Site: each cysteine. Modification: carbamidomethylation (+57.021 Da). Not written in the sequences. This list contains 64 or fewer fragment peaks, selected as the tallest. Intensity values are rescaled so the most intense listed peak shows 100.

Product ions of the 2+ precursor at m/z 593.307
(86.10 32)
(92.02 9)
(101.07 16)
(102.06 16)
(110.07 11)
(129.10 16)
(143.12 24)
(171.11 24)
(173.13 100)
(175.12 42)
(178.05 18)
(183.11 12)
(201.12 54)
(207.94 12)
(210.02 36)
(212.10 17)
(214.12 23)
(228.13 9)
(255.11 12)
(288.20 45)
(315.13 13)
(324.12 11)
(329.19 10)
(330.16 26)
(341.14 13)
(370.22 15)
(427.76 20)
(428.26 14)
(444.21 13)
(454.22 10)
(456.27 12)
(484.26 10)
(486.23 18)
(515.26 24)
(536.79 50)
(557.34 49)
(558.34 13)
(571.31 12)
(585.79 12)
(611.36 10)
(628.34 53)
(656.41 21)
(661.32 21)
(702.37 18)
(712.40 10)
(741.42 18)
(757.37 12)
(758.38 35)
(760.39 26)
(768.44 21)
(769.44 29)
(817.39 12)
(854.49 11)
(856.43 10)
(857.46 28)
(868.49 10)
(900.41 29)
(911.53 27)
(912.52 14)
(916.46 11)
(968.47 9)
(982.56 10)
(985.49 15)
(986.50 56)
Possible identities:
- TVEVEGPAVER (confidence 99%)
Modified residues: none
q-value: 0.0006
Source protein: Fur family transcriptional regulator (RAM_33910, A0A9R0UC04)
Taxon: Amycolatopsis mediterranei
Measured neutral mass: 1184.599 Da
Order taken from the database: T1-V2, P7-E10
Peak identities: 175.12 = y1, 571.31 = y5, 628.34 = y6, 757.37 = y7, 985.49 = y9, 201.12 = b2, 330.16 = b3, 968.47 = y9-NH3, 183.11 = b2-H2O, 173.13 = a2, 102.06 = imm. E

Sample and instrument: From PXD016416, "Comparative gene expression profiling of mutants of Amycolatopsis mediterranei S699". The sample analysed here came from Amycolatopsis mediterranei S699. Sample conditions: material: cells. enzyme=trypsin. Data acquired on Q Exactive.